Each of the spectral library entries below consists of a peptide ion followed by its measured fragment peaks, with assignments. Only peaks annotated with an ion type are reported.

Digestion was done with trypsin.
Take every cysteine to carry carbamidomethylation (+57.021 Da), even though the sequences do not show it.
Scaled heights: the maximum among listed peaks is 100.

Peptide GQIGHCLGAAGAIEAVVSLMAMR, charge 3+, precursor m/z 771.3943
173.13	19	int SL-28
175.12	27	y1
185.13	17	int AI
201.09	17	int EA
201.12	34	int SL
215.14	22	int IE-28
243.13	22	int IE
300.15	18	int EAV
377.20	21	y3
508.24	26	y4
511.75	31	b11^2
547.26	32	b12^2
621.32	35	y5
668.33	22	b14^2
708.35	72	y6
807.42	100	y7
837.42	17	b18-18^2
906.49	61	y8
965.46	19	b10
977.53	52	y9
1022.48	24	b11
1093.52	64	b12
1106.57	59	y10
Estimated probability: 99%

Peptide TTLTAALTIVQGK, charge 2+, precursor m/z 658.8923
129.10	24	y1-18
130.09	42	y1-17
175.11	54	a2
185.09	78	b2-18
187.14	31	int TL-28
197.13	18	int TL-18
203.10	67	b2
204.13	33	y2
215.14	46	int TL
244.13	12	int TAA
268.16	22	int LTA-18
286.17	12	int LTA
298.18	73	b3-18
314.18	25	y3-18
315.17	33	y3-17
316.19	17	b3
332.19	58	y3
357.21	20	int LTAA
399.22	19	b4-18
417.23	13	b4
431.26	74	y4
470.26	13	b5-18
544.34	35	y5
645.39	78	y6
758.47	70	y7
829.51	100	y8
900.55	91	y9
1001.60	96	y10
1114.68	34	y11
Estimated probability: 99%